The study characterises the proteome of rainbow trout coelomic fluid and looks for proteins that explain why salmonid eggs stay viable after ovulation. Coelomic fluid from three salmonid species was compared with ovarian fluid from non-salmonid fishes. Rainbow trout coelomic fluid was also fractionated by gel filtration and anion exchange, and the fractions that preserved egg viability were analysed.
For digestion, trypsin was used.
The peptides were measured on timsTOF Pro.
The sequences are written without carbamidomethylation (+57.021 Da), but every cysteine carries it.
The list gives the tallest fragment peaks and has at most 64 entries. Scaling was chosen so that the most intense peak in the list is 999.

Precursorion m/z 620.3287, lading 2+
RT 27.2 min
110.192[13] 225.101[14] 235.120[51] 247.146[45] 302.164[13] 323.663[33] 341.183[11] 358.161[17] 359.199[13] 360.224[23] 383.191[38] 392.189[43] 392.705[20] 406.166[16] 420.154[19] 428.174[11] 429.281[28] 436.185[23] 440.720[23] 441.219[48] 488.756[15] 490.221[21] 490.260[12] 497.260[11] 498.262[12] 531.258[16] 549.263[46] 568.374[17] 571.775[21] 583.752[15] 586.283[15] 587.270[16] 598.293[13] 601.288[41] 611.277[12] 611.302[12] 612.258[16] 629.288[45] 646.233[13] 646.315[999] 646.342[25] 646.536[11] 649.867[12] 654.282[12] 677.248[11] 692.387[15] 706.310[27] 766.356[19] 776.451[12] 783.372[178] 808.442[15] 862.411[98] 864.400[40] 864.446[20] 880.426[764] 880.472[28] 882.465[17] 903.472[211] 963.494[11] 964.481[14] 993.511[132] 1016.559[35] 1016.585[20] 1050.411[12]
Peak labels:
ion	m/z
y6	646.315
y8	880.426
y7	783.372
y9	993.511
y8-H2O	862.411
int. PH	235.120
y5	549.263
y6-NH3	629.288
b2	247.146
y7^2	392.189
y7-H2O^2	383.191
y6^2	323.663
b3	360.224
y8^2	440.720
y7-NH3	766.356
y5-H2O	531.258
y9^2	497.260
Shortlist:
1. VFIPHPGTSER (confidence 0.99)
Mods: none
Calculated monoisotopic mass: 1238.6408 Da
Explained intensity: 71%
Bond coverage: 5 of 10
Residues the ladder does not order: V1-F2, G7-R11